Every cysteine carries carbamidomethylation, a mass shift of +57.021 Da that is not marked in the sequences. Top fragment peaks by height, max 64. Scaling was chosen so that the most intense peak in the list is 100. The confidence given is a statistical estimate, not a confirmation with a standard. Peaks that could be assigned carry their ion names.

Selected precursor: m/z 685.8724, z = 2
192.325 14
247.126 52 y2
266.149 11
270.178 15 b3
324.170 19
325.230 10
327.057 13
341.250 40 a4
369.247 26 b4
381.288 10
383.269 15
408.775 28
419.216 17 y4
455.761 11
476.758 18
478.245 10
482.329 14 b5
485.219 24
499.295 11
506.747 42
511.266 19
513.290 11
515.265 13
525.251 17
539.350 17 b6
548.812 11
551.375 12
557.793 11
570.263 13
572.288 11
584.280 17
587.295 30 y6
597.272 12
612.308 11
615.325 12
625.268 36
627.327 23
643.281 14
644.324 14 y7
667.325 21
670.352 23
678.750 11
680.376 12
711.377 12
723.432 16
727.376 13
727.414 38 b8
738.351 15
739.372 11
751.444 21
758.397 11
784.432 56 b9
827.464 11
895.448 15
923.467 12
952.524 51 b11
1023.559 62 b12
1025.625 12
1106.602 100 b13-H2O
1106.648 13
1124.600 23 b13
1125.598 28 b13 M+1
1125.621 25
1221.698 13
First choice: VLGVLGGMGPAATLD - secure, 99%
PTMs: none
Calculated monoisotopic mass: 1369.7275 Da
Explained intensity: 44%
Protein match: Aspartate racemase (CCNA_02113, A0A0H3C877)
Termini: one end was not made by the enzyme
Order taken from the database: V1-G3, G7-M8, P10-A11, L14-D15

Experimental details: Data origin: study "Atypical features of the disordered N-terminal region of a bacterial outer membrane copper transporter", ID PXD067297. Species of origin: Caulobacter vibrioides NA1000. Sample conditions: strain: NA1000; medium: PYE. Proteolysis was carried out with trypsin. Run on timsTOF Pro.